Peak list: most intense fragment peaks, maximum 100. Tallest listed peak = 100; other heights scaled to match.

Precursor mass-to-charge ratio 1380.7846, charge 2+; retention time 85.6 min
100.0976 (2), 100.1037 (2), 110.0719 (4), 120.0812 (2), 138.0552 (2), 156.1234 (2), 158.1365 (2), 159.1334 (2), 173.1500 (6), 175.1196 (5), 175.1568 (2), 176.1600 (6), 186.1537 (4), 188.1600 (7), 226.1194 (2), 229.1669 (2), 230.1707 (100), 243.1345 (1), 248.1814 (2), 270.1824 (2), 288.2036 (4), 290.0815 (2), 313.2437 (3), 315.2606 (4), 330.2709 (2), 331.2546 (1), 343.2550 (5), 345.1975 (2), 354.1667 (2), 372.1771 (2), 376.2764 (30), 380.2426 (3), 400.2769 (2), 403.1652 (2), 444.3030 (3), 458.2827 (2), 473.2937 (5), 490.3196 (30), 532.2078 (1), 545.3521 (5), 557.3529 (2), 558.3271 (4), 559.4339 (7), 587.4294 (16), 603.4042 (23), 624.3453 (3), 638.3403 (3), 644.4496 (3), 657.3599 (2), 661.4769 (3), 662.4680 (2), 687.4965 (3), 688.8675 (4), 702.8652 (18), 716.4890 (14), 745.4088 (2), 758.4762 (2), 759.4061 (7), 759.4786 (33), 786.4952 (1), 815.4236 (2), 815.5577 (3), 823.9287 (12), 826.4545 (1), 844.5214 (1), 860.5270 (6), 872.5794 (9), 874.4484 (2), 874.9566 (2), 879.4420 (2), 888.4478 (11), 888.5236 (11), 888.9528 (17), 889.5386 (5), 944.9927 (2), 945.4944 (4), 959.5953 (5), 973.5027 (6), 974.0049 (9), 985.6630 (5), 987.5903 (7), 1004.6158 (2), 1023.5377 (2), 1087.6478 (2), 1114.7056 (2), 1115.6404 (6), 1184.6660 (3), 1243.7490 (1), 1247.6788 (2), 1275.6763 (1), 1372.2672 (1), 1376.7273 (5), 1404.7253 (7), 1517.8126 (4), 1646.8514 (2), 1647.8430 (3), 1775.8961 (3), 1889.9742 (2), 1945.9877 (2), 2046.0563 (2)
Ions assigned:
- cleaved tag, 230.1707
- internal-EI, 243.1345
- internal-LGV, 270.1824
- internal-C[Carbamidomethyl]E, 290.0815
- internal-EIE-H2O, 354.1667
- internal-EIE, 372.1771
- y1, 376.2764
- internal-C[Carbamidomethyl]EI, 403.1652
- y2-NH3, 473.2937
- y2, 490.3196
- internal-C[Carbamidomethyl]EIE, 532.2078
- a1, 559.4339
- b1, 587.4294
- y3, 603.4042
- b2, 644.4496
- y4, 716.4890
- b9(2+), 759.4061
- b3, 759.4786
- y5, 815.5577
- b10(2+), 823.9287
- a4, 860.5270
- y6, 872.5794
- b11-H2O(2+), 879.4420
- b11(2+), 888.4478
- b4, 888.5236
- b11(2+)+i, 888.9528
- b12(2+), 944.9927
- b12(2+)+i, 945.4944
- a5, 959.5953
- b13(2+), 973.5027
- b13(2+)+i, 974.0049
- y7, 985.6630
- b5, 987.5903
- a6, 1087.6478
- y8, 1114.7056
- b6, 1115.6404
- y9, 1243.7490
- a7, 1247.6788
- b7, 1275.6763
- parent-NH3(2+), 1372.2672
- a8, 1376.7273
- b8, 1404.7253
- b9, 1517.8126
- b10, 1646.8514
- b10+i, 1647.8430
- b11, 1775.8961
- b13, 1945.9877
Peptide matches:
1. [TMT6plex]-K[TMT6plex]GDEVQC[Carbamidomethyl]EIEELGVIINK[TMT6plex], 0.99
PTMs: a TMT 6/10/11-plex tag on the N-terminus, a TMT 6/10/11-plex tag on K1, carbamidomethylation on C7 and a TMT 6/10/11-plex tag on K18
Chemical formula: C112[13C]12H209N26[15N]3O38S
Mass error: +7.2 ppm
Explained intensity: 73%
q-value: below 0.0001
Source protein: Oxaloacetate tautomerase Fahd2a, mitochondrial (Fahd2a, Q3TC72)
Residues: 294-311
Protein's organism: Mus musculus
Order not fixed by the main ion series: none

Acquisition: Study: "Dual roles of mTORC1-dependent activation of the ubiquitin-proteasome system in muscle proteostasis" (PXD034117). The sample is from Mus musculus. Sample details: material: skeletal muscle. The protein sample was treated with trypsin for digestion. Source instrument: Q Exactive HF.